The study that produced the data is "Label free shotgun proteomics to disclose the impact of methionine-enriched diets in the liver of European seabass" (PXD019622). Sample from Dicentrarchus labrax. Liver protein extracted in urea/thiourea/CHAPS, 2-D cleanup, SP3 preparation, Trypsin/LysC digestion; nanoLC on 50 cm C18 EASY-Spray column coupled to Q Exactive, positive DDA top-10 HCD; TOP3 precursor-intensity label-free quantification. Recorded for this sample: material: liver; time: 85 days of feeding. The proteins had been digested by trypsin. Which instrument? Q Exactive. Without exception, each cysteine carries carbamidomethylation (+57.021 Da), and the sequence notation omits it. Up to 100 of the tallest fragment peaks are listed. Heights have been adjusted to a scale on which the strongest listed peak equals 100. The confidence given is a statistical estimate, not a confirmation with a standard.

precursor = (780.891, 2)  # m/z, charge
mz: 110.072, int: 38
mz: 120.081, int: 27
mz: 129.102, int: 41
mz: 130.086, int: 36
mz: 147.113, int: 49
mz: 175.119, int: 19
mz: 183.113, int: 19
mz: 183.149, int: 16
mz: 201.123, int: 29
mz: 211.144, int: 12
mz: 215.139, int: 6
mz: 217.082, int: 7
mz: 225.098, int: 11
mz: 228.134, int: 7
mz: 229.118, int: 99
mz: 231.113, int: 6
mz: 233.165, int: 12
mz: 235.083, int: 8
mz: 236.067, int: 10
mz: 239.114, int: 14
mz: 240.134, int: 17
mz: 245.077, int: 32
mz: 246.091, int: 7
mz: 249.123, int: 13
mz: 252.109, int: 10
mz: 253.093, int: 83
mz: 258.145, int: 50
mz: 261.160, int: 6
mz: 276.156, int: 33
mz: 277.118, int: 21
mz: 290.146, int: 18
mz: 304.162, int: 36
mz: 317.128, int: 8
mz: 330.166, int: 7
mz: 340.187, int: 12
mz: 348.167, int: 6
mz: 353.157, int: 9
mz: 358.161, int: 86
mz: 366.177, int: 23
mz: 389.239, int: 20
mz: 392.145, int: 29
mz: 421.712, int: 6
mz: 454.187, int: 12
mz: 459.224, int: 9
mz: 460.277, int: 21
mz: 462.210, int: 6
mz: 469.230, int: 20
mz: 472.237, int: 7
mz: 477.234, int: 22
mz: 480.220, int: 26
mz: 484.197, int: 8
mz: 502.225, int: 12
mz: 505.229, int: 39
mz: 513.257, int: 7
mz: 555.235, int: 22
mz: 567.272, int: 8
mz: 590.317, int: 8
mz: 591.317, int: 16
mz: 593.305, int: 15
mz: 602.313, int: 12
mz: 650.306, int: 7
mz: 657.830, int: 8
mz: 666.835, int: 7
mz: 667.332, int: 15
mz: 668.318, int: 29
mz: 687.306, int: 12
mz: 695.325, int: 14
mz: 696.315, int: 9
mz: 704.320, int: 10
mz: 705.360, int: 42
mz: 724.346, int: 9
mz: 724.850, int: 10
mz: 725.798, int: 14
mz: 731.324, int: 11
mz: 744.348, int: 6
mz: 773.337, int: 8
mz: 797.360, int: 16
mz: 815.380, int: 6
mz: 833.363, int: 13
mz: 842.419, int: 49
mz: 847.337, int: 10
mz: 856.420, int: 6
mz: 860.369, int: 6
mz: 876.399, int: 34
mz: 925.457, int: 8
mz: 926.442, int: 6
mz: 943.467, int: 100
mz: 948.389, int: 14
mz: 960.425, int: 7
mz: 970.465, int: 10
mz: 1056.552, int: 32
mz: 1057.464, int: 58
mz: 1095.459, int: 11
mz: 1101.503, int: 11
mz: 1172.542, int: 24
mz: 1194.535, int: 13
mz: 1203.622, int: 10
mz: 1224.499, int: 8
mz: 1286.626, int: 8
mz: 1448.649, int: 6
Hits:
1) LDEFITHNMALEK	confident
Elemental formula: C69H109N17O22S; Calculated monoisotopic mass: 1559.7654 Da; Protein match: Enoyl reductase (ER) domain-containing protein (LOC127357745, A0A8P4GNS5); Residues: 387-399; Protein's organism: Dicentrarchus labrax; Precursor neutral mass: 1559.767 Da
Peak identities: Imm-H = 110.072 | Imm-F = 120.081 | y1-H2O = 129.102 | y1-NH3 = 130.086 | y1 = 147.113 | a2 = 201.123 | int IT = 215.139 | int DE-CO = 217.082 | b2 = 229.118 | int FI-CO = 233.165 | int TH = 239.114 | int DE = 245.077 | int NM = 246.091 | int EF-CO = 249.123 | int HN = 252.109 | y2-H2O = 258.145 | int FI = 261.160 | y2 = 276.156 | int EF = 277.118 | int NMA = 317.128 | a3 = 330.166 | int THN = 353.157 | b3 = 358.161 | y3 = 389.239 | int DEF = 392.145 | y7^2 = 421.712 | int HNMA = 454.187 | y4 = 460.277 | y8^2 = 472.237 | a4 = 477.234 | int THNM = 484.197 | b4 = 505.229 | y5 = 591.317 | y10-H2O^2 = 593.305 | y10^2 = 602.313 | y11-H2O^2 = 657.830 | y11^2 = 666.835 | y6 = 705.360 | y12^2 = 724.346 | y12^2+i = 724.850 | y7 = 842.419 | b7 = 856.420 | y8-H2O = 925.457 | y8-NH3 = 926.442 | y8 = 943.467 | b8 = 970.465 | y9 = 1056.552 | b9 = 1101.503 | b10 = 1172.542 | y10 = 1203.622